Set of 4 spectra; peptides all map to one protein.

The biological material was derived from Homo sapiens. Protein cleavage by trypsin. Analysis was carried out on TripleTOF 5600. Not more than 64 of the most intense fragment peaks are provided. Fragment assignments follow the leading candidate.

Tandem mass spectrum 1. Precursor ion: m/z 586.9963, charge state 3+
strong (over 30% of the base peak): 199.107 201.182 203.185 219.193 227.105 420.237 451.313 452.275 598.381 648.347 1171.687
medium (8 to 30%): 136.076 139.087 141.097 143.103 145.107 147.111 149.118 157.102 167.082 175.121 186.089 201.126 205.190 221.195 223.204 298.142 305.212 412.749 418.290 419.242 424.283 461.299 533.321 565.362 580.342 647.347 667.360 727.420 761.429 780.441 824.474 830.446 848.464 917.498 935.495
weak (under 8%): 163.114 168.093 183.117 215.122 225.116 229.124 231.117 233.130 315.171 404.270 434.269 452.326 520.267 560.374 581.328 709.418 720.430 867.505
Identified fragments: {"y1+ +K[+304.2054]": 451.313, "y2+ +F": 598.381, "y3+ +E": 727.420, "y4+ +P": 824.474, "y4++": 412.749, "b1+ +[+304.2054]-D": 420.237, "b2+ +I": 533.321, "b3+ +D": 648.347, "b4+ +I": 761.429, "b5+ +S": 848.464, "b6+ +S": 935.495, "y3-H2O+": 709.418, "b5-H2O+": 830.446, "b6-H2O+": 917.498, "tag ion": 305.212}
Candidate peptides:
  [+304.2054]-DIDISSPEFK[+304.2054]: 99%

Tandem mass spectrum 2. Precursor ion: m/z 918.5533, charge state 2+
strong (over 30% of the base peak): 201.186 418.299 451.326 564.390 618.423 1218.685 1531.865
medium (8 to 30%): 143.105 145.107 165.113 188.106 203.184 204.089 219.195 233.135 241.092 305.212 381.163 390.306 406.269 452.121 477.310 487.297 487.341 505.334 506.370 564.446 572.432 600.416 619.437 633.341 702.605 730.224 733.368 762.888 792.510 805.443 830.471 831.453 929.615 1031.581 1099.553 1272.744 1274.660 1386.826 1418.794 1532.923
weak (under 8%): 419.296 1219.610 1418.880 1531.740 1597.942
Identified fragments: {"y1+ +K[+304.2054]": 451.326, "y4+ +LDL": 792.510, "y8+": 1218.685, "y10+ +SI": 1418.794, "b1+ +[+304.2054]-I": 418.299, "b2+ +S": 505.334, "b3+ +I": 618.423, "a1+": 390.306, "tag ion": 305.212}
Candidate peptides:
  [+304.2054]-ISIPDVDLDLK[+304.2054]: 90%

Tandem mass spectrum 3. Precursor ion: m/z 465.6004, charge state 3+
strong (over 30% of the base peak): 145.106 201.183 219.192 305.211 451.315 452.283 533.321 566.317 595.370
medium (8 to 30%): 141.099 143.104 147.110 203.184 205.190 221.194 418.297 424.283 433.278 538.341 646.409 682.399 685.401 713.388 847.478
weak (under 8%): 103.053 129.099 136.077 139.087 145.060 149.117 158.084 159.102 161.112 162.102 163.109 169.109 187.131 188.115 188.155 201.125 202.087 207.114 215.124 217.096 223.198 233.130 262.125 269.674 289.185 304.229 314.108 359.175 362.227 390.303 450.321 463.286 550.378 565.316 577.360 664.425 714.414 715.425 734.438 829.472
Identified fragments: {"y1+ +K[+304.2054]": 451.315, "y2+ +S": 538.341, "y2++": 269.674, "y3+ +G": 595.370, "y4+ +S": 682.399, "y5+ +F": 829.472, "b1+ +[+304.2054]-F": 452.283, "b2+ +N": 566.317, "b3+ +F": 713.388, "y3-H2O+": 577.360, "y3-H2O++": 289.185, "a1+": 424.283, "a3+": 685.401, "tag ion": 305.211}
Candidate peptides:
  [+304.2054]-FNFSGSK[+304.2054]: 99%

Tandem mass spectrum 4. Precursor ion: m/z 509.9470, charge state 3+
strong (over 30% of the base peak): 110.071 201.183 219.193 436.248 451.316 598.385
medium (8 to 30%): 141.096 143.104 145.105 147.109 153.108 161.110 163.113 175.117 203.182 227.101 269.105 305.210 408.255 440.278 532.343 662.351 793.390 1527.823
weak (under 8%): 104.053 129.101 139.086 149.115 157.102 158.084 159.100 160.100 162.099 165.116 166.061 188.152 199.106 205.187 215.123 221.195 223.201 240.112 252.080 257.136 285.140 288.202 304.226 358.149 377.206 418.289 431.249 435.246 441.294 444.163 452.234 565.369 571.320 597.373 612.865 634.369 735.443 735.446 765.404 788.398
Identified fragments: {"y1+ +K[+304.2054]": 451.316, "y2+ +F": 598.385, "y3+ +H": 735.446, "b1+ +[+304.2054]-M": 436.248, "b3+ +PE": 662.351, "b4+ +M": 793.390, "a1+": 408.255, "p+": 1527.823, "int(PE-CO)": 199.106, "int(PE)": 227.101, "int(MH)": 269.105, "Imm-M": 104.053, "Imm-H": 110.071, "tag ion": 305.210}
Candidate peptides:
  [+304.2054]-MPEMHFK[+304.2054]: 95%

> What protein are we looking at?
Neuroblast differentiation-associated protein AHNAK (AHNAK, Q09666).